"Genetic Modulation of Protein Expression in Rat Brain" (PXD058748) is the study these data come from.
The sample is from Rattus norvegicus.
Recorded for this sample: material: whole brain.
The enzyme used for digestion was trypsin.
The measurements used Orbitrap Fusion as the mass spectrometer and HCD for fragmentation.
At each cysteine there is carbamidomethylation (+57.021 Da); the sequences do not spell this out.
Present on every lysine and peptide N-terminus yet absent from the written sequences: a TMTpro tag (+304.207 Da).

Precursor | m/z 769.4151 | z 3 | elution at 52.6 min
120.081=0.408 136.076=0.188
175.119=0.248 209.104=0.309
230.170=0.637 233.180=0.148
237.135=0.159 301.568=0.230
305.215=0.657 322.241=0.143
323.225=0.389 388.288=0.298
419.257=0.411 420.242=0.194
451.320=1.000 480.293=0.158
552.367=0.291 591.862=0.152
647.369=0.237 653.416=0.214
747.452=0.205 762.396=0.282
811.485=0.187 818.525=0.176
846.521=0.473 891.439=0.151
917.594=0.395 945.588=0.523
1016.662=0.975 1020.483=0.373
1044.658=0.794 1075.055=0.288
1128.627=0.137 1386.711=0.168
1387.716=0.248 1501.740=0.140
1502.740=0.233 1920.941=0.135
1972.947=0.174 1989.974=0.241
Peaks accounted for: imm(F) = 120.081, imm(Y) = 136.076, cleaved tag = 305.215, b(1) = 419.257, y(1) = 451.320, b(3) = 647.369, b(4) = 762.396, b(5) = 891.439, b(6) = 1020.483
Best candidate: NLDDEEFLQQYRK
Probability correct: 0.99
Mods: only the fixed ones
Elemental formula: C90[13C]14H162N22[15N]4O32
Theoretical neutral mass: 2305.2200 Da
Precursor mass error: +1.5 ppm
Matched intensity: 29%
Backbone bonds with an ion: 6 of 12
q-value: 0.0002
Source protein: Phosducin-like protein (Pdcl, Q63737)
Position in protein: 130-142
Taxon: Rattus norvegicus
Measured neutral mass: 2305.223 Da